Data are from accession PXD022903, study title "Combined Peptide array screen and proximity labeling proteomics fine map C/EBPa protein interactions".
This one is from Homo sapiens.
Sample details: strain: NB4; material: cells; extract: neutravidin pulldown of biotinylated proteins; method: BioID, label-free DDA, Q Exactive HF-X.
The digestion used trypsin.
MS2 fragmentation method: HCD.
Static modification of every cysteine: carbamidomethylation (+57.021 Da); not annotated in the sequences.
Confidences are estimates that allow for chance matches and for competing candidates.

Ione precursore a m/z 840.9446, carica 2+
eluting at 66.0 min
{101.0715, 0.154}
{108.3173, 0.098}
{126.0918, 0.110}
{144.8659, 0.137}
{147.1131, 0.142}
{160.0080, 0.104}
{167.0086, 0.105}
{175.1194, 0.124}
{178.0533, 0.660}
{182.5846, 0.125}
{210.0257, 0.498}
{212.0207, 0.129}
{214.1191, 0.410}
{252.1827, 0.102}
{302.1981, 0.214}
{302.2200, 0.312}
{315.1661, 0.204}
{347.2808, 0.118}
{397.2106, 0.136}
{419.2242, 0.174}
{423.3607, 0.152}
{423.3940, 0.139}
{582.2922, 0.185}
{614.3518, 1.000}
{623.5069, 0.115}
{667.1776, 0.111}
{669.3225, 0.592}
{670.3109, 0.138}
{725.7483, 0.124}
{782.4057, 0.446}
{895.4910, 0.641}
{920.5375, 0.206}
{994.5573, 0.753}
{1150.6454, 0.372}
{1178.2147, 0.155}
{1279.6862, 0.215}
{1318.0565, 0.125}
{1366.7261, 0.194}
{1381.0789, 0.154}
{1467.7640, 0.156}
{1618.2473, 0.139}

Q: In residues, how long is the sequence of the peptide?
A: A total of 16 residues.

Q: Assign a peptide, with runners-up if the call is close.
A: VNTSEGVVLLSYSGQK (near certain, 99%)

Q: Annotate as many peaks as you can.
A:
imm Q	101.0715
y1	147.1131
b2	214.1191
b3	315.1661
y4	419.2242
y5	582.2922
y6	669.3225
b7-NH3	670.3109
y7	782.4057
y8	895.4910
y9	994.5573
y11	1150.6454
y12	1279.6862
y13	1366.7261
y14	1467.7640

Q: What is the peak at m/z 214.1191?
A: m/z 214.1191 is assigned as b2, that is, the first 2 residues (VN), charge 1+.

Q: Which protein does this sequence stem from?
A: Msx2-interacting protein (SPEN, Q96T58), residues 2808 to 2823.